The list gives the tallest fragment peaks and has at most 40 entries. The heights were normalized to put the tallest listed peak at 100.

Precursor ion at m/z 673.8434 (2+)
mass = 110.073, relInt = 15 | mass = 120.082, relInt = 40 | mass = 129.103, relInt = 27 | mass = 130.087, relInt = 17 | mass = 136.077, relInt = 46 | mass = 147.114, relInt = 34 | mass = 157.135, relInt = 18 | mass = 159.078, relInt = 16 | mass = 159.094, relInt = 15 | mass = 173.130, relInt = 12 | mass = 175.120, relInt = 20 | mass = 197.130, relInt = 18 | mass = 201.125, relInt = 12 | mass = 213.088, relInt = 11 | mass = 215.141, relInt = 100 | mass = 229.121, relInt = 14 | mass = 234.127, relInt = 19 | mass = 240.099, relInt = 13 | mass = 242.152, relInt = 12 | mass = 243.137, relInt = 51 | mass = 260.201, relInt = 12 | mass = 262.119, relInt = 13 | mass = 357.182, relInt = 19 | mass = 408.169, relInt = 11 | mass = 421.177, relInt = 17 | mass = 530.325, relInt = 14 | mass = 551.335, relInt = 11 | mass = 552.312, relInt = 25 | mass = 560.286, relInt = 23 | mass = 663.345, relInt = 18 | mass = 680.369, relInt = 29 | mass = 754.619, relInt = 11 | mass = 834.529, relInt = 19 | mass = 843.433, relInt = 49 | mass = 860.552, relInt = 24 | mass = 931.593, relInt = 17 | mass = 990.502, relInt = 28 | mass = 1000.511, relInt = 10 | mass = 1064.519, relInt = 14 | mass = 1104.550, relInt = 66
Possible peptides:
1) LENFYQEYLK: 99%
Modified residues: none | Calculated monoisotopic mass: 1345.6554 Da | Intensity explained: 65% | Bond coverage: 7 of 9
Matched peaks: y1 +K 147.114; y2 +L 260.201; y4 +EY 552.312; y5 +Q 680.369; y6 +Y 843.433; y7 +F 990.502; y8 +N 1104.550; b2 +LE 243.137; b3 +N 357.182; y1-H2O 129.103; y1-NH3 130.087; y5-NH3 663.345; a2 215.141; internal NF-CO 234.127; internal NF 262.119; internal YQE 421.177; imm(F) 120.082; imm(Y) 136.077

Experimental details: Proteins were proteolysed with trypsin. MS/MS on Orbitrap Fusion, fragmentation by HCD.